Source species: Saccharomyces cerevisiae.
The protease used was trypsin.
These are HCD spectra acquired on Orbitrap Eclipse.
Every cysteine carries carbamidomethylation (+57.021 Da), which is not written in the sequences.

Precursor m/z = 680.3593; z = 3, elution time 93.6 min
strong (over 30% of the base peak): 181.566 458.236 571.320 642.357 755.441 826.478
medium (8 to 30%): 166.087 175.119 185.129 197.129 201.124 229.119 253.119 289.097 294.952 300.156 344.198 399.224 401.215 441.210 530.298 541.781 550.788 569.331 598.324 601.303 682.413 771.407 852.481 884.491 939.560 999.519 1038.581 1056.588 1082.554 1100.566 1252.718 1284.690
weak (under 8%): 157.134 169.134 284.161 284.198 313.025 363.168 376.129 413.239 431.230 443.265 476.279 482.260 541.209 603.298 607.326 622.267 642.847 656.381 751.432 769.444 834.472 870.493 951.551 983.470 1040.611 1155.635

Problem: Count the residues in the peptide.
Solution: 18 residues long.

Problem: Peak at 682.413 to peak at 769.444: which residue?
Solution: With a residue mass of 87.032, serine (S) matches the gap of 87.031.

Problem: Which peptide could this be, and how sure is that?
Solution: LGVEK[Acetyl]LSTVSPVFVCQSF - 0.99

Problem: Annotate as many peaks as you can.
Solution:
| m/z | ion |
|---|---|
| 166.09 | y1 +F |
| 253.12 | y2 +S |
| 541.21 | y4 +CQ |
| 983.47 | y8 |
| 399.22 | b4 |
| 569.33 | b5 +K[Acetyl] |
| 682.41 | b6 +L |
| 769.44 | b7 +S |
| 870.49 | b8 +T |
| 1056.59 | b10 +VS |
| 1252.72 | b12 +PV |
| 363.17 | y3-H2O |
| 622.27 | y5-H2O |
| 751.43 | b7-H2O |
| 852.48 | b8-H2O |
| 951.55 | b9-H2O |
| 476.28 | b9-H2O²⁺ |
| 1038.58 | b10-H2O |
| 284.16 | internal-VSP |
| 344.20 | internal-PVF |
| 376.13 | internal-CQS |
| 413.24 | internal-EK[Acetyl]L |
| 431.23 | internal-SPVF |
| 443.27 | internal-PVFV |
| 603.30 | internal-PVFVC |

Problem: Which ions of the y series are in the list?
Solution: y1, y2, y4 and y8.